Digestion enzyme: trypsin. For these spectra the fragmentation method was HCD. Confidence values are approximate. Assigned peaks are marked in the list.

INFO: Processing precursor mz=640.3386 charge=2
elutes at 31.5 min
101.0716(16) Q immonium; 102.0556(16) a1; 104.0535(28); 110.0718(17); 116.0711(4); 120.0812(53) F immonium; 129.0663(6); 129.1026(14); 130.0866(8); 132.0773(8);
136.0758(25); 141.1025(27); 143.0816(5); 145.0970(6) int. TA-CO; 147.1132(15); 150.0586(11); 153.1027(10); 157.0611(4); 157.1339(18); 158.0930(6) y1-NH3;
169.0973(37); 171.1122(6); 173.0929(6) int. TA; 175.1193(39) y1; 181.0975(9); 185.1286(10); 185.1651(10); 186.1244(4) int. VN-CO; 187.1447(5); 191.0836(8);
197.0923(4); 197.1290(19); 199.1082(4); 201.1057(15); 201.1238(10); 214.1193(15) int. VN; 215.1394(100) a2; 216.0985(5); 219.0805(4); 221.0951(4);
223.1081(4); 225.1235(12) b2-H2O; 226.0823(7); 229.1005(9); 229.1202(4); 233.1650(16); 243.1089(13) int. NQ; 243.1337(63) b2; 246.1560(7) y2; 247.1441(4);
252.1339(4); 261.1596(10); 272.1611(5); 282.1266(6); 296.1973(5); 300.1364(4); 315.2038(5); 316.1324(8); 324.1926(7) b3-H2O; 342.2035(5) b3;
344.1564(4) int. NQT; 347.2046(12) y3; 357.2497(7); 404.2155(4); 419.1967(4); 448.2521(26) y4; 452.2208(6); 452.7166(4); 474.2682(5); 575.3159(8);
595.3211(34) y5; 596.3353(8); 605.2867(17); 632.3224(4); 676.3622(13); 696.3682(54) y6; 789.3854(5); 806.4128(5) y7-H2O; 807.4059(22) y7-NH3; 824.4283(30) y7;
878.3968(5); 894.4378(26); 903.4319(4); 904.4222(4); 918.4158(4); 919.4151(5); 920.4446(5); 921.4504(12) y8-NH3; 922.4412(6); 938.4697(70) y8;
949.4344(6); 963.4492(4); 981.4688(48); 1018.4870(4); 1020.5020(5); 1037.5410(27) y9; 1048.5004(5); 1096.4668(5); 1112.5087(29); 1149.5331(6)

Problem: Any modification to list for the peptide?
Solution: No, nothing to report.

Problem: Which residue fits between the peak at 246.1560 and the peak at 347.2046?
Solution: It works out to 101.0486, which fits threonine (T) (residue mass 101.0477).

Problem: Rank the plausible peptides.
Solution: ELVNQTFTTAR
Assignment confidence: confident, 99%

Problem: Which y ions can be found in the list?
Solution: y1, y2, y3, y4, y5, y6, y7, y8 and y9.

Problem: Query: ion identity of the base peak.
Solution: Peak m/z 215.1394 -> a2: the first 2 residues (EL), charge 1+, minus CO.

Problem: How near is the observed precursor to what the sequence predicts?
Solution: +4.6 ppm, based on a calculated m/z of 640.3357.

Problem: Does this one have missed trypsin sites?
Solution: No.